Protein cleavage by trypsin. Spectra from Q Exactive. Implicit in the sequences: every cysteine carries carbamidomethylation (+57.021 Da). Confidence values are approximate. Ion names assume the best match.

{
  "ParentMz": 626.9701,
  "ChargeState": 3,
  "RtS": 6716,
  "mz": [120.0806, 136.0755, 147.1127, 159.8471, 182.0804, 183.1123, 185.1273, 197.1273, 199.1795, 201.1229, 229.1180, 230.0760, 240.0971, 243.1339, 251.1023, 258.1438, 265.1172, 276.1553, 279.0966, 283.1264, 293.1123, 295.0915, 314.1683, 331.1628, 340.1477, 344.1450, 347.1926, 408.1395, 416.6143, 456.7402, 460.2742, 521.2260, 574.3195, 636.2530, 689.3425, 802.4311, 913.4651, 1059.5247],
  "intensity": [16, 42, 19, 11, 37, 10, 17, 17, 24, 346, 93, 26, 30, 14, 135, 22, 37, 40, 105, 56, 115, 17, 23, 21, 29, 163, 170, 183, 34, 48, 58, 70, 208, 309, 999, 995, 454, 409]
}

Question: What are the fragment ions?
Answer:
- 147.1127: y1 +K
- 276.1553: y2 +E
- 347.1926: y3 +A
- 460.2742: y4 +I
- 574.3195: y5 +N
- 689.3425: y6 +D
- 802.4311: y7 +L
- 1059.5247: y9 +EQ
- 229.1180: b2 +DL
- 344.1450: b3 +D
- 636.2530: b5 +YE
- 258.1438: y2-H2O
- 913.4651: y8-NH3
- 456.7402: y8-H2O(2+)
- 201.1229: a2
- 185.1273: LA internal
- 230.0760: DN internal
- 243.1339: EL internal
- 251.1023: DY-CO internal
- 265.1172: YE-CO internal
- 279.0966: DY internal
- 293.1123: YE internal
- 314.1683: ELA internal
- 408.1395: DYE internal
- 521.2260: LDYE internal
- 136.0755: immonium Y

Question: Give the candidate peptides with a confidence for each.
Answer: DLDYELAEQLDNIAEK
Confidence: confident, 99%